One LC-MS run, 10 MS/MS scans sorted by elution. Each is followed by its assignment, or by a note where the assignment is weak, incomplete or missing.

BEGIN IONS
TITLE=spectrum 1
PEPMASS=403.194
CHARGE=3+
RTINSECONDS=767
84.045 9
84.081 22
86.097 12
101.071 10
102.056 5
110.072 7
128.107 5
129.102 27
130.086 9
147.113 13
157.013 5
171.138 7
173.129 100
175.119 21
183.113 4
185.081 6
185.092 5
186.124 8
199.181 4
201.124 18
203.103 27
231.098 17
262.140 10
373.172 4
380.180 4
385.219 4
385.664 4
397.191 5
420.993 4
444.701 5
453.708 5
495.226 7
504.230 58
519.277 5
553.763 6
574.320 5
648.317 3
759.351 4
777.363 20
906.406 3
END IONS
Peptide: TVTEEEKEDK
Match confidence: firm
Peaks accounted for: 173.129 (a2); 504.230 (y8^2); 129.102 (y1-H2O); 203.103 (internal-TE-CO); 84.081 (immonium K-NH3); 777.363 (y6); 201.124 (b2); 231.098 (internal-TE); 147.113 (y1); 262.140 (y2); 84.045 (immonium E-H2O); 130.086 (y1-NH3); 495.226 (y8-H2O^2); 553.763 (y9^2); 444.701 (y7-H2O^2); 453.708 (y7^2); 102.056 (immonium E); 519.277 (y4); 397.191 (prec-H2O^3); 759.351 (y6-H2O); 183.113 (b2-H2O); 380.180 (y6-H2O^2); 373.172 (y3-H2O); 906.406 (y7); 648.317 (y5)

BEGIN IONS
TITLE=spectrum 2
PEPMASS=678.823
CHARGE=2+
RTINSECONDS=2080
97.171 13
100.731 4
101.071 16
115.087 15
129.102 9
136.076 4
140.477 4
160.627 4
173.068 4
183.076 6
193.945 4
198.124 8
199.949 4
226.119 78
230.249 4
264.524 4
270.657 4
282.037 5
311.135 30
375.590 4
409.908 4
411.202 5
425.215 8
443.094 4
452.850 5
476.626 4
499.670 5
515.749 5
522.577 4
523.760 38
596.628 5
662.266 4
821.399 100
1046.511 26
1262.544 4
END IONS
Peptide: (pyro)-QAQPQPSTSSASGK
Match confidence: tentative
Peaks accounted for: 821.399 (y9); 226.119 (internal-QP); 523.760 (y11^2); 311.135 (b3); 1046.511 (y11); 101.071 (immonium Q); 129.102 (y1-H2O); 198.124 (internal-QP-CO); 425.215 (internal-AQPQ); 183.076 (b2); 411.202 (y9^2)

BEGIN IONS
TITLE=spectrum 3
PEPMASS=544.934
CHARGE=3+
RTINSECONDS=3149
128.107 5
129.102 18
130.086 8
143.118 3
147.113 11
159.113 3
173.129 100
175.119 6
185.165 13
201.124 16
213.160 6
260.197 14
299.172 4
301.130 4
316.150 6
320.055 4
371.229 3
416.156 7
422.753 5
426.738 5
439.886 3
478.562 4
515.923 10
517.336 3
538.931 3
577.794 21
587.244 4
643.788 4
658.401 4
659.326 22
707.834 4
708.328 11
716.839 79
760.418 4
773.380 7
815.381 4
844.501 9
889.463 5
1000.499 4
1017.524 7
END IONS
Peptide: SLDYHQENEKELK
Match confidence: firm
Peaks accounted for: 173.129 (a2); 716.839 (y11^2); 659.326 (y10^2); 577.794 (y9^2); 129.102 (y1-H2O); 201.124 (b2); 260.197 (y2); 708.328 (y11-NH3^2); 147.113 (y1); 515.923 (y12^3); 130.086 (y1-NH3); 416.156 (internal-DYH); 773.380 (y12^2); 1017.524 (y8); 316.150 (b3); 889.463 (y7); 707.834 (y11-H2O^2); 301.130 (internal-YH); 1000.499 (y8-NH3); 760.418 (y6); 538.931 (prec-H2O^3); 371.229 (y3-H2O); 517.336 (y4); 439.886 (y10^3)

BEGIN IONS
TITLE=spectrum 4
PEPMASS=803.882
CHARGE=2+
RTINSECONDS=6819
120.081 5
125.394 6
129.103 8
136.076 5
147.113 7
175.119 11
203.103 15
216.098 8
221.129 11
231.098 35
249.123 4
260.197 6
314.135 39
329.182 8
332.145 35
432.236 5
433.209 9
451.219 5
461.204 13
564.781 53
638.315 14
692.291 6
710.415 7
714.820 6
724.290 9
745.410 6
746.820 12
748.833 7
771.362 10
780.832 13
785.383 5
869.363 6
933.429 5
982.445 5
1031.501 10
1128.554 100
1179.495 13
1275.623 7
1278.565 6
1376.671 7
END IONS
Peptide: TETFPGNDNEEILK
Match confidence: firm
Peaks accounted for: 1128.554 (y10); 564.781 (y10^2); 314.135 (b3-H2O); 231.098 (b2); 332.145 (b3); 203.103 (a2); 638.315 (y11^2); 461.204 (b4-H2O); 221.129 (internal-TF-CO); 1031.501 (y9); 129.103 (y1-H2O); 1376.671 (y12); 1275.623 (y11); 147.113 (y1); 260.197 (y2); 745.410 (y6); 120.081 (immonium F); 249.123 (internal-TF)

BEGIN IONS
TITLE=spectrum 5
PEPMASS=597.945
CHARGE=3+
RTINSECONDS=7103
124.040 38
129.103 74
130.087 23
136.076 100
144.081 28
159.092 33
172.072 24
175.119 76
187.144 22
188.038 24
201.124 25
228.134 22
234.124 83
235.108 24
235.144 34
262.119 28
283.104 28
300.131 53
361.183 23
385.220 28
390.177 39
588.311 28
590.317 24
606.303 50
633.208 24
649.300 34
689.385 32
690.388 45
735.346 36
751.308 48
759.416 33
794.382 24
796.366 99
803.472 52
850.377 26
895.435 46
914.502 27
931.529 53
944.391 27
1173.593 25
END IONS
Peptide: GM(ox)NYHPIDIENSVMR
Match confidence: good
Peaks accounted for: 136.076 (immonium Y); 175.119 (y1); 606.303 (y5); 735.346 (y6); 944.391 (b8); 1173.593 (y10); 794.382 (y13^2)

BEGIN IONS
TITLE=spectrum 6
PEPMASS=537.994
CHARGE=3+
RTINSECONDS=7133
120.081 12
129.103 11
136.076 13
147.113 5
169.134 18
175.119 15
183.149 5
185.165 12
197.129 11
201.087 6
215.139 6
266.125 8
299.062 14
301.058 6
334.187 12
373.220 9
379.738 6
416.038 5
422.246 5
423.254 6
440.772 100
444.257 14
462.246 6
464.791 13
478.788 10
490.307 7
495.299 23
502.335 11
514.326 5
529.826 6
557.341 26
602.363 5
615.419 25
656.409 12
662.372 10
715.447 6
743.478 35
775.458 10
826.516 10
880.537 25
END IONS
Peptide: RKQYPLGLVLAPTR
Match confidence: firm
Peaks accounted for: 557.341 (y5); 175.119 (y1); 444.257 (y4); 136.076 (immonium Y); 656.409 (y6); 478.788 (b8^2); 826.516 (y8); 373.220 (y3); 422.246 (b7^2)

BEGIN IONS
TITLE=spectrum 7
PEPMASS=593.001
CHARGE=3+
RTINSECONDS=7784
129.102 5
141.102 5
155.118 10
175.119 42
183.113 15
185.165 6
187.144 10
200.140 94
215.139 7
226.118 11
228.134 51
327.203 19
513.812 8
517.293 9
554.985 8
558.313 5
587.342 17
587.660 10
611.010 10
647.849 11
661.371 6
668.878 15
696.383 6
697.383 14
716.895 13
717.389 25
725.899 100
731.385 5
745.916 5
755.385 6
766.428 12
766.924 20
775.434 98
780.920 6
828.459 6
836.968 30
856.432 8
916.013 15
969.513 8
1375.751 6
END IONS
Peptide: NLVNYFTRPEVIRR
Match confidence: good
Peaks accounted for: 725.899 (y11^2); 775.434 (y12^2); 200.140 (a2); 228.134 (b2); 175.119 (y1); 717.389 (y11-NH3^2); 766.924 (y12-NH3^2); 327.203 (b3); 587.342 (y9^2); 668.878 (y10^2); 716.895 (y11-H2O^2); 766.428 (y12-H2O^2); 517.293 (y12^3); 554.985 (y13^3); 513.812 (y8^2)

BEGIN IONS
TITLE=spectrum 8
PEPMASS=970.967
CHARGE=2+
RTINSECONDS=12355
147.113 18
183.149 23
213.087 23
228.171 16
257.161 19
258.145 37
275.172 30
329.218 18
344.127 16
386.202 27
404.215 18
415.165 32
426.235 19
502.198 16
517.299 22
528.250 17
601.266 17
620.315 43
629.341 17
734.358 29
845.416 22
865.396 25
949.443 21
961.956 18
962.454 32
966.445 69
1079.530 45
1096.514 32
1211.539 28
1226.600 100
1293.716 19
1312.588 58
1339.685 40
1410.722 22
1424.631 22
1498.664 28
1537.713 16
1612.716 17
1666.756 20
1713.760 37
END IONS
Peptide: KVTNWTDFC(nem)GFLEQK
Match confidence: firm
Peaks accounted for: 1312.588 (y10); 1713.760 (y13); 258.145 (y2-NH3); 962.454 (prec-NH3^2); 1096.514 (y8); 275.172 (y2); 1211.539 (y9); 1498.664 (y11); 386.202 (y3-H2O); 845.416 (b7); 517.299 (y4); 1424.631 (b11); 949.443 (y7); 1666.756 (b13); 426.235 (b4-NH3); 257.161 (y2-H2O); 404.215 (y3); 329.218 (b3); 147.113 (y1); 961.956 (prec-H2O^2); 1612.716 (y12); 629.341 (b5); 1537.713 (b12); 228.171 (b2)

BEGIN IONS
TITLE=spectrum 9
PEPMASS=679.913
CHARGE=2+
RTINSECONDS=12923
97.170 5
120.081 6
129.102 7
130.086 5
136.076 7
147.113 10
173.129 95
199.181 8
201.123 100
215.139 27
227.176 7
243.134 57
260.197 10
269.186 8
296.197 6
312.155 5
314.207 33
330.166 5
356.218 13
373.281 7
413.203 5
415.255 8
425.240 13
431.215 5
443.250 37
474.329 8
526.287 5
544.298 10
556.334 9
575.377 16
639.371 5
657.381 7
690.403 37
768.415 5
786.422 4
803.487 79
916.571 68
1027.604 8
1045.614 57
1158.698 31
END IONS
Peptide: SLLEIIDTTLLK
Match confidence: firm
Peaks accounted for: 201.123 (b2); 173.129 (a2); 803.487 (y7); 916.571 (y8); 243.134 (internal-LE); 1045.614 (y9); 443.250 (b4); 690.403 (y6); 314.207 (b3); 1158.698 (y10); 215.139 (internal-TL); 575.377 (y5); 425.240 (b4-H2O); 356.218 (internal-LLE); 260.197 (y2); 147.113 (y1); 556.334 (b5); 1027.604 (y9-H2O); 199.181 (internal-LL-CO); 415.255 (a4); 474.329 (y4); 373.281 (y3); 129.102 (y1-H2O); 227.176 (internal-LL); 296.197 (b3-H2O); 431.215 (internal-IDTT); 130.086 (y1-NH3); 330.166 (internal-IDT); 312.155 (internal-IDT-H2O)

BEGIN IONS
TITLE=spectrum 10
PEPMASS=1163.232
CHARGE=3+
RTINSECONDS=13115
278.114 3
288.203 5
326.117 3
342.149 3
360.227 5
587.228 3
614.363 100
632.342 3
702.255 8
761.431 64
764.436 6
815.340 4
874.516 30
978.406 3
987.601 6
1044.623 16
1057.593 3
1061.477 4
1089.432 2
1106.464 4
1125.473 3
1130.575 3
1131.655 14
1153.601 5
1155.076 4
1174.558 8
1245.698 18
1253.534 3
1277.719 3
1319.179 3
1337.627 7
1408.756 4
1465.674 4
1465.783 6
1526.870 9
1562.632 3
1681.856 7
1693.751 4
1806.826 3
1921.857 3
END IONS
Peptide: LVFPC(nem)FNDLYQC(nem)LDTGYNSGLLFPTQLR
Match confidence: firm
Peaks accounted for: 614.363 (y5); 761.431 (y6); 874.516 (y7); 1245.698 (y11); 1044.623 (y9); 1131.655 (y10); 1174.558 (b9); 702.255 (internal-PC(nem)FND); 1337.627 (b10); 1681.856 (y15); 987.601 (y8); 1465.783 (y13); 288.203 (y2); 360.227 (b3); 1465.674 (b11); 815.340 (internal-PC(nem)FNDL); 1061.477 (b8); 1408.756 (y12); 1693.751 (b12); 1921.857 (b14); 278.114 (internal-YN); 1806.826 (b13); 326.117 (internal-PC(nem)); 587.228 (internal-PC(nem)FN); 342.149 (internal-C(nem)L)

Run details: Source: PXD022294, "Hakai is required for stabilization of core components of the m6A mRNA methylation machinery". Origin (species): Drosophila melanogaster. Sample conditions: strain: S2R+; material: cells; genotype: control knockdown (lacZ dsRNA). Enzymatic digestion was performed using trypsin. The mass spectrometer used was Q Exactive Plus, with HCD as the fragmentation method.